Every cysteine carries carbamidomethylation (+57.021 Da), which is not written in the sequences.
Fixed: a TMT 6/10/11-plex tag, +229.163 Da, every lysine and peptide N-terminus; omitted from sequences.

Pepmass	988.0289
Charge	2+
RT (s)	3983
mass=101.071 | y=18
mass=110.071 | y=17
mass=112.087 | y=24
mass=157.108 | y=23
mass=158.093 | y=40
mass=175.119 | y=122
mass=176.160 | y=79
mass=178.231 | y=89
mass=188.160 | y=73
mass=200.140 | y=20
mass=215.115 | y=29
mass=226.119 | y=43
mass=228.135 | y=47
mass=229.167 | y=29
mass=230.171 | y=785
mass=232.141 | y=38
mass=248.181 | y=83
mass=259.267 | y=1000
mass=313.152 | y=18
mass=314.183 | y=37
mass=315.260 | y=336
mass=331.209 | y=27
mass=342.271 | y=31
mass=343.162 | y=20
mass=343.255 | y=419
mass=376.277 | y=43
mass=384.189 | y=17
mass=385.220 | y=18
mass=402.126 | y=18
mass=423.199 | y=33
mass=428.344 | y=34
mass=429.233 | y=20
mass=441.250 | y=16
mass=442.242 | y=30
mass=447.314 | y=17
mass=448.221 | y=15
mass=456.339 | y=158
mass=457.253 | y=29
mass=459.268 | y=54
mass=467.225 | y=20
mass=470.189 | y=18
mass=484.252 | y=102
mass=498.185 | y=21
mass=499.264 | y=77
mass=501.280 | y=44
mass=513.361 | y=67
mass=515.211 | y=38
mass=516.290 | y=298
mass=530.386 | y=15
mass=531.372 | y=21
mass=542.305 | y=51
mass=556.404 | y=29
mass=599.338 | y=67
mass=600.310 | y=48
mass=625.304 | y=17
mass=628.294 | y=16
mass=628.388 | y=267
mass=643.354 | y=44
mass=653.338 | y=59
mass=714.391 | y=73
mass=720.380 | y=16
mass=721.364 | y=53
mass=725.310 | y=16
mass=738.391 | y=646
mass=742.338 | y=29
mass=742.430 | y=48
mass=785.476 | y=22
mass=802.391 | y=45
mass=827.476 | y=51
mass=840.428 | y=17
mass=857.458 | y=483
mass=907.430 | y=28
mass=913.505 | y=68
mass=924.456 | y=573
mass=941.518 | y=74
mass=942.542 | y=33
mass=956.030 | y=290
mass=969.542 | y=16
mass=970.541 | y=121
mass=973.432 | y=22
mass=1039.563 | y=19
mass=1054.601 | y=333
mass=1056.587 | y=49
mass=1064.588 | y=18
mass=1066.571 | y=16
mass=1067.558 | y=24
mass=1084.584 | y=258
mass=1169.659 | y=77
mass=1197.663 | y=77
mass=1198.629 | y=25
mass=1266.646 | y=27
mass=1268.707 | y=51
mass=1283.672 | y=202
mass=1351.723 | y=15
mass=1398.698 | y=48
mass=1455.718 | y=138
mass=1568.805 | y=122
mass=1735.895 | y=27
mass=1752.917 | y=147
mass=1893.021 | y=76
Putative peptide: ILGDNDINIATM[Oxidation]QVGR
Assignment confidence: secure
Elemental formula: C80[13C]4H144N23[15N]O28S
Calculated mass: 1974.0407 Da
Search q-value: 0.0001
Taxon: Bacillus subtilis
Observed mass: 1974.043 Da
Peak labels: 230.171 (tag ion), 857.458 (b6), 343.255 (b1), 315.260 (a1), 1054.601 (y10-CH4SO), 956.030 (parent-CH4SO++), 628.388 (b4), 1084.584 (b8), 1283.672 (y12-CH4SO), 456.339 (b2), 1455.718 (y14-CH4SO), 1568.805 (y15-CH4SO), 175.119 (y1), 970.541 (b7), 1197.663 (b9), 941.518 (y9-CH4SO), 714.391 (y7-CH4SO), 513.361 (b3), 459.268 (y4), 542.305 (y5-CH4SO), 827.476 (y8-CH4SO), 1268.707 (b10), 1056.587 (a8), 742.430 (b5), 1398.698 (y13-CH4SO), 643.354 (y6-CH4SO), 158.093 (y1-NH3), 232.141 (y2), 314.183 (y3-NH3), 428.344 (a2), 942.542 (a7), 442.242 (y4-NH3), 215.115 (y2-NH3), 331.209 (y3), 1067.558 (b8-NH3), 112.087 (imm R-NH3), 157.108 (y1-H2O), 343.162 (internal NDI), 101.071 (imm Q), 402.126 (internal GDND), 840.428 (b6-NH3), 1066.571 (b8-H2O)

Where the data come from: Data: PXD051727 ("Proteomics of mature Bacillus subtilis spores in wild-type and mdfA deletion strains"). Sampled organism(s): Bacillus subtilis PY79. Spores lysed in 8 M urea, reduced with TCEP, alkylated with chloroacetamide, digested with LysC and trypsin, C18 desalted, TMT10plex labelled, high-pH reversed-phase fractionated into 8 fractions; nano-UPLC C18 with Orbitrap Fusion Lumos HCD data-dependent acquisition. Sample details: strain: PY79; material: mature spores; extract: high pH reversed-phase peptide fraction; fraction: 4. Proteins were subjected to digestion with trypsin.